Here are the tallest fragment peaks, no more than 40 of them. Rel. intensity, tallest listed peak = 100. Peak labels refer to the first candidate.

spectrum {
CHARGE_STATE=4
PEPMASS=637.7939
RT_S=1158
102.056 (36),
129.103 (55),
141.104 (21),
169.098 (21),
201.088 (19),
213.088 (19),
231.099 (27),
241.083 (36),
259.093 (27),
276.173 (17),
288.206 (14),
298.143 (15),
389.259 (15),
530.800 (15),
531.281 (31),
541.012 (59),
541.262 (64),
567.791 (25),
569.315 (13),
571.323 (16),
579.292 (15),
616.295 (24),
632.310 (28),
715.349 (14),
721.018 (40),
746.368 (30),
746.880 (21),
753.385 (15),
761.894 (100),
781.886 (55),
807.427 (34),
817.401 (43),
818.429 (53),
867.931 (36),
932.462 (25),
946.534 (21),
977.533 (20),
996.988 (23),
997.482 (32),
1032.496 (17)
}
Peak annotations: 569.315 = y4; 567.791 = y9++; 632.310 = y10++ +E; 746.368 = y12++ +DL; 781.886 = y13++ +A; 817.401 = y14++ +A; 867.931 = y15++ +T; 932.462 = y16++ +E; 996.988 = y17++ +E; 1032.496 = y18++ +A; 721.018 = y19+++ +P; 541.012 = y19++++; 259.093 = b2 +EE; 241.083 = b2-H2O; 102.056 = a1; 231.099 = a2; 298.143 = internal EPA; 541.262 = y19++++ 13C; 997.482 = y17++ 13C
Assignment: EEEPAEETAADLEHADLEHKER
ID confidence: 99%
Other candidates: none found
Modified residues: none
Monoisotopic mass: 2547.1361 Da
Cleavages seen: 12 of 21
Source protein: 4-hydroxy-3-methylbut-2-enyl diphosphate reductase (ispH, A0A8S0WGN4)
Residues: 289-310
Protein's organism: Acididesulfobacillus acetoxydans
Neutral mass: 2547.146 Da

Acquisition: The sample material stems from Acididesulfobacillus acetoxydans. Conditions of this sample: strain: DSM 29876; material: cells; medium: anoxic basal medium with glycerol and yeast extract; time: mid-exponential phase; treatment: nitrate as electron acceptor (20 mM nitrate). Digestion protease: trypsin. Spectra were recorded on Orbitrap Exploris 480 using HCD fragmentation.